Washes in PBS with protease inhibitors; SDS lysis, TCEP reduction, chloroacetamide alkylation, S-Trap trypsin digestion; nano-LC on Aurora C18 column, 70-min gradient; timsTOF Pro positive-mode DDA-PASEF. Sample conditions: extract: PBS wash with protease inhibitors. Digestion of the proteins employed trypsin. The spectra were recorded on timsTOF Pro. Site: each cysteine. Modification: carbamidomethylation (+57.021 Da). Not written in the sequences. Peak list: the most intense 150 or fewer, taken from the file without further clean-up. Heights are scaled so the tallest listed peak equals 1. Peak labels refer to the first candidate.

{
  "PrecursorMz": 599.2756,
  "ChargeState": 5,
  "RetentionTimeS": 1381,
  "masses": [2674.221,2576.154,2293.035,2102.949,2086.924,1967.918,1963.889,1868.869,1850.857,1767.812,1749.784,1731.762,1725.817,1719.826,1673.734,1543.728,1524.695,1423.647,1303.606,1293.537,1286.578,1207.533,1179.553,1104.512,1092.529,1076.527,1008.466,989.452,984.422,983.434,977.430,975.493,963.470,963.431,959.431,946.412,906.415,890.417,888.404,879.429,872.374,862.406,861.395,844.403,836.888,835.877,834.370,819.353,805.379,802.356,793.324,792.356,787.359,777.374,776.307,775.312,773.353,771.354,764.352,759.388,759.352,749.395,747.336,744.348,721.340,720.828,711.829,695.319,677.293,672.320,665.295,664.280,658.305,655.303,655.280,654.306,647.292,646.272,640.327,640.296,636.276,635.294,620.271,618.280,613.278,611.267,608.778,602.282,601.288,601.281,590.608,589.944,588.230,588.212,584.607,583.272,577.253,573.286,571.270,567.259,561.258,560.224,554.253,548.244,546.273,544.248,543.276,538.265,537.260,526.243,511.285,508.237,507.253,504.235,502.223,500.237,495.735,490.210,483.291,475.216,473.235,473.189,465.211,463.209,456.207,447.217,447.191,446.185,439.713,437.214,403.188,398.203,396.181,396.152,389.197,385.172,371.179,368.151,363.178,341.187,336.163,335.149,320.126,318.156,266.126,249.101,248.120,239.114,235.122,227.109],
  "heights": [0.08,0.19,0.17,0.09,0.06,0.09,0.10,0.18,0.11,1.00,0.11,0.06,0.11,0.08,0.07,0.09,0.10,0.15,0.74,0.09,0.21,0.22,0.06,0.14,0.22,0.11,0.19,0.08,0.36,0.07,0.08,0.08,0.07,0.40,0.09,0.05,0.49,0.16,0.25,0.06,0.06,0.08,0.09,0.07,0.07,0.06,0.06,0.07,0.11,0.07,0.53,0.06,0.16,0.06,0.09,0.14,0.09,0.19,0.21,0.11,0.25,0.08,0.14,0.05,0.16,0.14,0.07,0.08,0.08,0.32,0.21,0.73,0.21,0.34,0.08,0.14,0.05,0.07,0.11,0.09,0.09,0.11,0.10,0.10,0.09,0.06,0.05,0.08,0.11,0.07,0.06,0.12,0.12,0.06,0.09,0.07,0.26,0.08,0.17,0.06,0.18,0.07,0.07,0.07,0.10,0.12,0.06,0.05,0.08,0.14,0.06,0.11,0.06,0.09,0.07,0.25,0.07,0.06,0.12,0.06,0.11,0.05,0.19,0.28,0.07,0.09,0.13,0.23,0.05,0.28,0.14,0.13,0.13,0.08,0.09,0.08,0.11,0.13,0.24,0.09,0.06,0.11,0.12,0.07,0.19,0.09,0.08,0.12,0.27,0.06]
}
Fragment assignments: 335.15: y2; 463.21: y3; 577.25: y4; 664.28: y5; 793.32: y6; 906.42: y7; 963.43: y8; 546.27: y9++; 1303.61: y11; 720.83: y12++; 771.35: y13++; 835.88: y14++; 1767.81: y15; 589.94: y15+++; 1868.87: y16; 1008.47: y17++; 2102.95: y18; 2576.15: y22; 320.13: b3; 819.35: b7; 977.43: b9; 613.28: b11++; 2086.92: b19; 446.19: y3-NH3; 560.22: y4-NH3; 646.27: y5-H2O; 775.31: y6-H2O; 888.40: y7-H2O; 946.41: y8-NH3; 537.26: y9-H2O++; 1286.58: y11-NH3; 1423.65: y12-NH3; 711.83: y12-H2O++; 1524.70: y13-NH3; 1749.78: y15-H2O; 1850.86: y16-H2O; 2293.04: y20-H2O; 872.37: b8-H2O; 959.43: b9-H2O; 1207.53: b11-H2O; 239.11: int. TH; 266.13: int. HQ; 363.18: int. PHQ; 398.20: int. PDKG; 465.21: int. PETH; 475.22: int. FTPE; 500.24: int. PHQH; 511.29: int. PDKGL; 571.27: int. PHQHA; 640.33: int. PDKGLE; 658.31: int. PHQHAS; 677.29: int. PETHPD; 447.19: y3-NH3 isotope
Plausible peptides:
  SMTPHQHASFTPETHPDKGLESNQCR, probability 99%
Elemental formula: C124H190N40O43S2 | Calculated monoisotopic mass: 2991.3352 Da | Precursor error: +2.1 ppm | Intensity explained: 50% | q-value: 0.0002 | Precursor neutral mass: 2991.342 Da